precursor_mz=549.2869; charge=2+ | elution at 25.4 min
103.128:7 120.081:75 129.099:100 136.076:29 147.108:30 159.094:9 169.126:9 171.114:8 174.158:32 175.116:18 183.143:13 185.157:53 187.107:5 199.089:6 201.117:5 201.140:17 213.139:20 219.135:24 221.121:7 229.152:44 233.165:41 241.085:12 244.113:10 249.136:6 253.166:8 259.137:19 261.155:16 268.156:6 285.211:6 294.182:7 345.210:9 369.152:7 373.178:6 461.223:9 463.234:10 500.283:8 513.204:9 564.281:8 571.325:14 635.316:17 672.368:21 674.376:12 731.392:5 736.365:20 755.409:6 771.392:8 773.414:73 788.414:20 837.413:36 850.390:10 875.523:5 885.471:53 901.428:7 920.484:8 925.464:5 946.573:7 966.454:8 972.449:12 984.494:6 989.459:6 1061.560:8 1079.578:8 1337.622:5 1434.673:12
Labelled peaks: y1 175.116, y4 564.281, y5 635.316, y6 736.365, y7 837.413, b2 261.155, y4-CH4SO 500.283, y6-CH4SO 672.368, y7-CH4SO 773.414, y8-CH4SO 920.484, a2 233.165, Imm-F 120.081
Possible peptides:
* LFTTAELM(ox)R	secure, 99%
Calculated monoisotopic mass: 1096.5587 Da
Precursor mass error: +0.5 ppm
Intensity explained: 31%
Bond coverage: 5 of 8
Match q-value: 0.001

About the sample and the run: The digesting enzyme was trypsin.